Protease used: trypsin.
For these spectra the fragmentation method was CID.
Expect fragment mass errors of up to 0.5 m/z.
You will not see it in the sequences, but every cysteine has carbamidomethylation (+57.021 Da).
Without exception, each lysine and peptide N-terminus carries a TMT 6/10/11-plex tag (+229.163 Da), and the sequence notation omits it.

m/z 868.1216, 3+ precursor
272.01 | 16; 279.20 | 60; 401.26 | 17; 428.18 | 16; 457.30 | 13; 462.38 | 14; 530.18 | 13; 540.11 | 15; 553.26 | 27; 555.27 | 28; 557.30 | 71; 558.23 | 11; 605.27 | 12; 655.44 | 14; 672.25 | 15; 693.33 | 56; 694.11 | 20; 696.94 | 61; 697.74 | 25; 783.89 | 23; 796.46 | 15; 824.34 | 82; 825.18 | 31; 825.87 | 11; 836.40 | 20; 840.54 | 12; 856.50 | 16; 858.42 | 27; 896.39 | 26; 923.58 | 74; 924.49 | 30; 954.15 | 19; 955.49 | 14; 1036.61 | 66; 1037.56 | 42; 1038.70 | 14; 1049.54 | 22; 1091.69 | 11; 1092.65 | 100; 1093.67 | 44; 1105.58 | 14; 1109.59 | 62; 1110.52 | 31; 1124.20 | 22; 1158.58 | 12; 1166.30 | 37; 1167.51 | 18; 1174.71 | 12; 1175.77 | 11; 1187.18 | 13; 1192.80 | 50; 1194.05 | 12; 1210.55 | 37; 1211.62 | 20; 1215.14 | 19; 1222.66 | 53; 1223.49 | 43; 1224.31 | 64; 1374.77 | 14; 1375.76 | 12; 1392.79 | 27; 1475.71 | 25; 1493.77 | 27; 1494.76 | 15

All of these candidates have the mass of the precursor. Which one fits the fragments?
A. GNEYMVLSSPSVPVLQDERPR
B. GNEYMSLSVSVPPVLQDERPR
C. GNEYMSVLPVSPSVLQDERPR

A, GNEYMVLSSPSVPVLQDERPR. Count the b and y ions that match: 24 for A, 20 for B and 15 for C.

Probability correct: 99%
Annotation: y19-H2O++ or y9-NH3+ (1092.65), b5+ (824.34), b6+ (923.58), y4+ (557.30), b7+ (1036.61), y9+ (1109.59), y12++ (696.94), y4++ (279.20), b4+ (693.33), b7+ isotope (1037.56), b19++ (1166.30), b9+ (1210.55), y9+ isotope (1110.52), b5+ isotope (825.18), b6+ isotope (924.49), y12+ (1392.79), b12+ (1493.77), b12-H2O+ (1475.71), y14++ (783.89), b14-H2O++ (836.40), b9+ isotope (1211.62), b2+ (401.26), y3+ (428.18), b12+ isotope (1494.76), y5+ (672.25), y17++ (955.49), b8-H2O+ (1105.58), y12-H2O+ (1374.77), b6++ (462.38), b3+ (530.18), y7++ (457.30), y12-H2O+ isotope (1375.76), y15++ (840.54), y20++ (1158.58), y10++ (605.27), y4+ isotope (558.23)